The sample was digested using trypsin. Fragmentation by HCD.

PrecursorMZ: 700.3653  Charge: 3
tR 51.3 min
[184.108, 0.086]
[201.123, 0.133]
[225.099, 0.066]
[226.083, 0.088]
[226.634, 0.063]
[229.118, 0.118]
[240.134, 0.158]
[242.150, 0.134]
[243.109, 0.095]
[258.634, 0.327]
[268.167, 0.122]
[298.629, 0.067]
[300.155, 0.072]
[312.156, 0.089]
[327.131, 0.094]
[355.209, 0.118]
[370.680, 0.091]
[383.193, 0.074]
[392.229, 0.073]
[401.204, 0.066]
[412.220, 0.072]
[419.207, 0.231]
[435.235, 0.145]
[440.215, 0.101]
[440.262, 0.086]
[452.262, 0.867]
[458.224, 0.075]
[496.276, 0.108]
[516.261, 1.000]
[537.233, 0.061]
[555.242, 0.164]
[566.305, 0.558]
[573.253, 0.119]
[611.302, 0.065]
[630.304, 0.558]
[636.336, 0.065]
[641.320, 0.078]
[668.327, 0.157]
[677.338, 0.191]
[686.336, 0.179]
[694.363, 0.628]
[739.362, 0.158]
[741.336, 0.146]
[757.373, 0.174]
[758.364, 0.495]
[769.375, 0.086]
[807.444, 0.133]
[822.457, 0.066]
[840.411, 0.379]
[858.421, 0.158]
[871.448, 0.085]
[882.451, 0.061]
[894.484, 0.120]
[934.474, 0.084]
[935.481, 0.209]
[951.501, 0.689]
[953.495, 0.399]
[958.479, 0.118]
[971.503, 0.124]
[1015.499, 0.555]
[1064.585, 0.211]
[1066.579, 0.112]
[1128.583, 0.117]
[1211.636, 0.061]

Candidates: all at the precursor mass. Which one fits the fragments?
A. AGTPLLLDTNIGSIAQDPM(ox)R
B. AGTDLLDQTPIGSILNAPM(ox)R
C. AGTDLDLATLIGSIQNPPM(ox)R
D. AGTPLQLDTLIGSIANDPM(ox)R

C fits best.

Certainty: 0.99
Annotation: {"internal SI": 201.123, "y4-CH4SO 2+": 226.634, "internal DL": 229.118, "internal IQ": 242.150, "internal QN": 243.109, "y4 2+": 258.634, "internal DLA": 300.155, "b4-H2O": 327.131, "y3-CH4SO": 355.209, "internal DLAT": 401.204, "y3": 419.207, "b5-H2O": 440.215, "y4-CH4SO": 452.262, "b5": 458.224, "y4": 516.261, "b6-H2O": 555.242, "y5-CH4SO": 566.305, "b6": 573.253, "y5": 630.304, "b7-H2O": 668.327, "b7": 686.336, "precursor-H2O 3+": 694.363, "b8-H2O": 739.362, "y6-NH3": 741.336, "b8": 757.373, "y6": 758.364, "y7-CH4SO": 807.444, "b9-H2O": 840.411, "b9": 858.421, "y7": 871.448, "y8-CH4SO": 894.484, "y9-CH4SO": 951.501, "b10-H2O": 953.495, "y8": 958.479, "b10": 971.503, "y9": 1015.499, "y10-CH4SO": 1064.585, "b11-H2O": 1066.579, "y10": 1128.583}